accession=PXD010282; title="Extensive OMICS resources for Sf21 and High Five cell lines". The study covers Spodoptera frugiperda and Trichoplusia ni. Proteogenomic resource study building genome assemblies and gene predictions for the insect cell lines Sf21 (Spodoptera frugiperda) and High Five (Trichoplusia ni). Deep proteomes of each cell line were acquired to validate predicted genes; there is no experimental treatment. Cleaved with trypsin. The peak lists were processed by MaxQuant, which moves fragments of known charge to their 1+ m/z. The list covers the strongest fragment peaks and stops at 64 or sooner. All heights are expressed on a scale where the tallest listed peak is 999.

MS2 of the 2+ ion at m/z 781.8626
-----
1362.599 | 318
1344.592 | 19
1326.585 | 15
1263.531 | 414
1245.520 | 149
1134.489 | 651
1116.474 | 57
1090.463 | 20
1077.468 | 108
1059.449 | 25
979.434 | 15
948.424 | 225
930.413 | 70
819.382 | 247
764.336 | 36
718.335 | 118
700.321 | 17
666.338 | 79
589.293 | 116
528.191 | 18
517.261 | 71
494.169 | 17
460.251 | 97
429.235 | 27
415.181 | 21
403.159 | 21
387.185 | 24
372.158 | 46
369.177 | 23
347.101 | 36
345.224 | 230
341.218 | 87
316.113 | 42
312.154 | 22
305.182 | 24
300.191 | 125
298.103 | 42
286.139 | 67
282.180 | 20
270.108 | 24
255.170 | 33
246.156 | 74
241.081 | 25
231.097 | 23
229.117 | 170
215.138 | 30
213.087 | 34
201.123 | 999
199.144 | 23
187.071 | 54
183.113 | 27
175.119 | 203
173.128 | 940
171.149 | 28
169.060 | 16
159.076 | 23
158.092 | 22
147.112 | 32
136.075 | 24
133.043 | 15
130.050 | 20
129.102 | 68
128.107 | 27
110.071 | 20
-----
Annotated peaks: [(158.092, "y1-NH3"), (159.076, "int(EG-CO)"), (169.060, "int(EG-H2O)"), (171.149, "int(VV-CO)"), (173.128, "a2"), (175.119, "y1"), (183.113, "b2-H2O"), (187.071, "int(EG)"), (199.144, "int(VV)"), (201.123, "b2"), (213.087, "int(ET-H2O)"), (229.117, "int(VE)"), (231.097, "int(ET)"), (246.156, "y2"), (282.180, "b3-H2O"), (286.139, "int(VEG)"), (298.103, "int(EGE-H2O)"), (300.191, "b3"), (316.113, "int(EGE)"), (345.224, "y3"), (415.181, "int(VEGE)"), (429.235, "b4"), (460.251, "y4"), (589.293, "y5"), (700.321, "y6-H2O"), (718.335, "y6"), (819.382, "y7"), (930.413, "y8-H2O"), (948.424, "y8"), (1059.449, "y9-H2O"), (1077.468, "y9"), (1116.474, "y10-H2O"), (1134.489, "y10"), (1245.520, "y11-H2O"), (1263.531, "y11"), (1344.592, "y12-H2O"), (1362.599, "y12")]
Proposed sequence: TVVEGEETEEDVAR - 0.99
Error: -0.1 ppm; Matched intensity: 87%; Bond coverage: 12 of 13; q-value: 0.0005; Order not shown by the fragments: T1-V2